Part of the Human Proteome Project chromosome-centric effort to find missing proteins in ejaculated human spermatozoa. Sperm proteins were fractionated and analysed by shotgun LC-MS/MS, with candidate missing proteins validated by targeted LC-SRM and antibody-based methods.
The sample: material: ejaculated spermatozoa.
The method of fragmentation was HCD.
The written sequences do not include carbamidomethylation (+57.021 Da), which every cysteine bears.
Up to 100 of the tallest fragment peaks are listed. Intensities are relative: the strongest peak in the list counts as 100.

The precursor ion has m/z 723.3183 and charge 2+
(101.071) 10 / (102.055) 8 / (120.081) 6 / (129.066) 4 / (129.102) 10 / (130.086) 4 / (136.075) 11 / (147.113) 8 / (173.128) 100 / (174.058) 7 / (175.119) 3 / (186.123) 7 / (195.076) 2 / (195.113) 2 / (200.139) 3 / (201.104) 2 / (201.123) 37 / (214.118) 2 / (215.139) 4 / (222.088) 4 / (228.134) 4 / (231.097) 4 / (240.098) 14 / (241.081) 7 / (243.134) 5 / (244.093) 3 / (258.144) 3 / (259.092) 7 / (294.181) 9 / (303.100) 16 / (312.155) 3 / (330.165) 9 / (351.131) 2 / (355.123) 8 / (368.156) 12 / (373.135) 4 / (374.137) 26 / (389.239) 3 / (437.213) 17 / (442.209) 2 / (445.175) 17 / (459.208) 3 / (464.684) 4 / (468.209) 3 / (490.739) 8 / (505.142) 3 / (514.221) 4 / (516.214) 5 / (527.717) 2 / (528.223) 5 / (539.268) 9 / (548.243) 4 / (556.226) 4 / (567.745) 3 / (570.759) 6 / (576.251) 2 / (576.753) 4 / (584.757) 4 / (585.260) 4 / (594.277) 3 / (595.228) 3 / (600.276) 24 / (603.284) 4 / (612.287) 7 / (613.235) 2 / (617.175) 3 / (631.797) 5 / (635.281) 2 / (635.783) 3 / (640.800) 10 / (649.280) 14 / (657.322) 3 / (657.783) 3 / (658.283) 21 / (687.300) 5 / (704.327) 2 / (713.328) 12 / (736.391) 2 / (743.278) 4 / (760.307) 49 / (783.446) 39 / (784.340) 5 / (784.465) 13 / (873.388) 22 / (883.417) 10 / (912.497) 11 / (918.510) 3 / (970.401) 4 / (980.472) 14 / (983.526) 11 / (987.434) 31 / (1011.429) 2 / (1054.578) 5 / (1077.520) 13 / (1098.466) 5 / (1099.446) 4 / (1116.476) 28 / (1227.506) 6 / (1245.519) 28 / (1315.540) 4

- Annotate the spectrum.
  437.213 [y3], 600.276 [y4], 760.307 [y5], 873.388 [y6], 987.434 [y7], 1116.476 [y8], 1245.519 [y9], 201.123 [b2], 330.165 [b3], 459.208 [b4], 743.278 [y5-NH3], 970.401 [y7-NH3], 1098.466 [y8-H2O], 1099.446 [y8-NH3], 1227.506 [y9-H2O], 312.155 [b3-H2O], 556.226 [b5-NH3], 173.128 [a2], 200.139 [internal NL-CO], 215.139 [internal LE-CO], 228.134 [internal NL], 231.097 [internal EE-CO], 241.081 [internal EE-H2O], 243.134 [internal LE], 244.093 [internal EN], 259.092 [internal EE], 355.123 [internal EEN-H2O], 373.135 [internal EEN], 595.228 [internal CYRD], 102.055 [E immonium], 120.081 [F immonium], 136.075 [Y immonium]

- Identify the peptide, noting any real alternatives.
  SLEENLCYRDF
Match probability: 90%

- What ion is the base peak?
  m/z 173.128 is assigned as a2, that is, the first 2 residues (SL), charge 1+, minus CO.

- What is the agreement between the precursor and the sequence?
  With a calculated m/z of 723.3219, the error comes to -5.0 ppm.

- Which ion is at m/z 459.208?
  The ion observed at m/z 459.208 is b4. It represents the first 4 residues (SLEE), charge 1+.